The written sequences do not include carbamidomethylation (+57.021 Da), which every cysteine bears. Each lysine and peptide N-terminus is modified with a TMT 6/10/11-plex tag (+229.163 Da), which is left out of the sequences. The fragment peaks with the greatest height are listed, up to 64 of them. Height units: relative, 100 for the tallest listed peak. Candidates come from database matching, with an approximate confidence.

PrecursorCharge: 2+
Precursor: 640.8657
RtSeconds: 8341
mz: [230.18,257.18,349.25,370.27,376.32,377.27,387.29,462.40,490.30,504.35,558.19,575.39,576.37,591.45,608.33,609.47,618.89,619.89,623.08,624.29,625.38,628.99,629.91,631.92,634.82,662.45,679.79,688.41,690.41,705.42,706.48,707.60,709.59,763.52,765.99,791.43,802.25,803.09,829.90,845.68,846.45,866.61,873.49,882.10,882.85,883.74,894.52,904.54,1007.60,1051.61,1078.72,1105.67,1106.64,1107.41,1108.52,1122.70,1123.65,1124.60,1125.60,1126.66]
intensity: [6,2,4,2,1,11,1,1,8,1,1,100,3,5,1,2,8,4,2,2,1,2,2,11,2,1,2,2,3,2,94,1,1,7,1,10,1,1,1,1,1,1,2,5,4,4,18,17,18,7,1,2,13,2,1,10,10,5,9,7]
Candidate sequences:
1) FLTDGMLVR (very high)
Calculated monoisotopic mass: 1279.7161 Da
Intensity explained: 72%
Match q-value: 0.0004
Protein: Probable ATP-dependent RNA helicase DHX35 (DHX35, Q9H5Z1)
Neutral mass: 1279.717 Da
Order taken from the database: none
Fragment annotation: 575.39 (y5), 706.48 (b4), 1007.60 (b7), 894.52 (b6), 904.54 (y8), 1106.64 (b8), 631.92 (precursor-H2O(2+)), 377.27 (b1), 791.43 (y7), 490.30 (b2), 763.52 (b5), 591.45 (b3), 349.25 (a1), 576.37 (y5 iso1), 690.41 (y6), 707.60 (b4 iso1)

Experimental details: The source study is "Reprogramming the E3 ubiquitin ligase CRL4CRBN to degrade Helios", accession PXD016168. organism=Homo sapiens. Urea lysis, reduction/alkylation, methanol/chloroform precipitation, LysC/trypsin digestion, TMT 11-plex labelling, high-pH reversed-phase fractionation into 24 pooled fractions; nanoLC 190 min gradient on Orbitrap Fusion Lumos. Experimental condition: run type: fraction series; strain: Jurkat; material: cells; health: T-cell acute lymphoblastic leukemia cell line; time: 4 hours; tmt channels: vehicle (DMSO) x3, ALV1 1 µM, ALV2 1 µM; fraction: 22. The proteins were cleaved with trypsin. The instrument in this experiment was Orbitrap Fusion Lumos; ions were fragmented by CID. Fragment tolerance: 0.5 m/z.